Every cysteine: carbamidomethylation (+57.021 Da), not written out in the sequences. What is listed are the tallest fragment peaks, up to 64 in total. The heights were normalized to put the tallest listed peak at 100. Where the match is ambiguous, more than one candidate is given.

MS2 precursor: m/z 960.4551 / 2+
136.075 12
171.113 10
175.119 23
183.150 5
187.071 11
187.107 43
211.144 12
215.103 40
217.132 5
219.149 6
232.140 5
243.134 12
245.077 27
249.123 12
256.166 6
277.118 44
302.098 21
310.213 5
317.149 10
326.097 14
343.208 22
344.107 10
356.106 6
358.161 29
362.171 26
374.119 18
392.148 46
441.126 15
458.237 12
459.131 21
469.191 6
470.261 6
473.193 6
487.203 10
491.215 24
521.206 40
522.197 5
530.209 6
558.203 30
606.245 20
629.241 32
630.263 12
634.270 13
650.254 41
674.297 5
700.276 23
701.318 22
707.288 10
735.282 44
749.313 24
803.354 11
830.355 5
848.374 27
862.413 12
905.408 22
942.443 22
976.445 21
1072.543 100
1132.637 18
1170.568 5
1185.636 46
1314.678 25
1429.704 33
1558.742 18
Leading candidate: DVFEDELIPLVEECGR, probability 0.99
Modifications: only the fixed ones
Calculated mass: 1918.8982 Da
Error: -1.4 ppm
Organism: Dreissena polymorpha
Order taken from the database: D1-V2, I8-P9, E13-C14
What each peak is: 175.119 = y1 +R | 232.140 = y2 +G | 521.206 = y4 +EC | 650.254 = y5 +E | 749.313 = y6 +V | 862.413 = y7 +L | 1072.543 = y9 +IP | 1185.636 = y10 +L | 1314.678 = y11 +E | 1429.704 = y12 +D | 1558.742 = y13 +E | 215.103 = b2 +DV | 362.171 = b3 +F | 491.215 = b4 +E | 606.245 = b5 +D | 735.282 = b6 +E | 848.374 = b7 +L | 942.443 = y8-NH3 | 830.355 = b7-H2O | 187.107 = a2 | 707.288 = a6 | 183.150 = internal-IP-CO | 211.144 = internal-IP | 243.134 = internal-EL | 245.077 = internal-ED | 249.123 = internal-FE-CO | 277.118 = internal-FE | 310.213 = internal-PLV | 358.161 = internal-DEL | 374.119 = internal-EDE | 392.148 = internal-FED | 487.203 = internal-EDEL

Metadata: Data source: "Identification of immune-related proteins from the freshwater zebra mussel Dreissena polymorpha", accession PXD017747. The sample analysed here came from Dreissena polymorpha. The peptides result from digestion with trypsin. Instrument: Q Exactive HF.